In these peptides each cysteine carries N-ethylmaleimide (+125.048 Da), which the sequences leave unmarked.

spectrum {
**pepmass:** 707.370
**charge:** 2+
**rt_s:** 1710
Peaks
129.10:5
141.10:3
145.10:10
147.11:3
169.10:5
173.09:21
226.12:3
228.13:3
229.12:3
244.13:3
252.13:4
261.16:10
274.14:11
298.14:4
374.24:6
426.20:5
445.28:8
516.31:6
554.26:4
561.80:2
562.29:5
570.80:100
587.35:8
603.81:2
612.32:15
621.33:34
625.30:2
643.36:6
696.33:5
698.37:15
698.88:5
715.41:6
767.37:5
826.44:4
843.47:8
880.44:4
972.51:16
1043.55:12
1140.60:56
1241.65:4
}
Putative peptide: TATPAEQQAAALNK 99%
Chemical formula: C59H100N18O22
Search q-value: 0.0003
Precursor neutral mass: 1412.725 Da
Order taken from the database: T1-A2
Peaks accounted for:
y11++	570.80
y11+	1140.60
y12++	621.33
b2+	173.09
y9+	972.51
precursor-H2O++	698.37
y12-H2O++	612.32
y10+	1043.55
b3+	274.14
y2+	261.16
a2+	145.10
y6+	587.35
y8+	843.47
y4+	445.28
y7+	715.41
y5+	516.31
y3+	374.24
y11-NH3++	562.29
y1-H2O+	129.10
int(PA)	169.10
int(PAEQ)	426.20
y8-NH3+	826.44
int(PAE)	298.14
y12+	1241.65
int(PAEQQ)	554.26
int(LN)	228.13
int(PA-CO)	141.10
y1+	147.11
y2-NH3+	244.13
y11-H2O++	561.80
int(PAEQQA)	625.30

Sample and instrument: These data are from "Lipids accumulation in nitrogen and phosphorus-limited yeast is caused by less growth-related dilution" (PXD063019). The study's record names Yarrowia lipolytica and Rhodotorula toruloides. The sample: strain: IFO0880; material: cells; method: label-free data-dependent acquisition, Orbitrap Fusion Lumos. Proteolytic enzyme: trypsin. Ion dissociation was performed by HCD.